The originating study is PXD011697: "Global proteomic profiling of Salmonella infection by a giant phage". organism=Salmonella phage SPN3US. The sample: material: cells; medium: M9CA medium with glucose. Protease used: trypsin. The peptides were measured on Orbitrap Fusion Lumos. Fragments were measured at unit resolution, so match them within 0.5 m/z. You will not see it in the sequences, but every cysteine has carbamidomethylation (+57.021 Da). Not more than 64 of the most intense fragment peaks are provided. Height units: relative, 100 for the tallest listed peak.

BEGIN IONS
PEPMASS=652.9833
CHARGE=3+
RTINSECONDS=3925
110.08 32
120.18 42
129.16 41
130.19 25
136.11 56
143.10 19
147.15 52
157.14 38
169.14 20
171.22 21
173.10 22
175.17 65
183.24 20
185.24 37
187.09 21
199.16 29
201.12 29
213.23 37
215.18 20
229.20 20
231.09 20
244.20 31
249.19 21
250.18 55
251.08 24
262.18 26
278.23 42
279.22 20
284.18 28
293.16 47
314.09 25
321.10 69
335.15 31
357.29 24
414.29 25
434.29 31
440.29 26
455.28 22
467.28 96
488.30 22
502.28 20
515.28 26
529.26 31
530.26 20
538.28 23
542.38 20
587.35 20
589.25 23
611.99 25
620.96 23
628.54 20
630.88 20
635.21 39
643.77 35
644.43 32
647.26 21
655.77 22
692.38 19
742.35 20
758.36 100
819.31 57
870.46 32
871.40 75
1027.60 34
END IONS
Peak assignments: 147.15 (y1); 129.16 (y1-H2O); 870.46 (y15++); 110.08 (immonium H); 262.18 (y2); 515.28 (b5-NH3); 357.29 (y3-H2O); 655.77 (y11++); 488.30 (y4); 742.35 (b7-H2O); 542.38 (b10++)
Leading candidate: CGSNIDLVSHQEELLDK
Confidence: 0.90
Elemental formula: C81H133N23O31S
Calculated mass: 1955.9259 Da
Mass error: +1.1 ppm
Matched intensity: 15%
Bonds covered: 6 of 16
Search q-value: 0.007
Precursor neutral mass: 1955.928 Da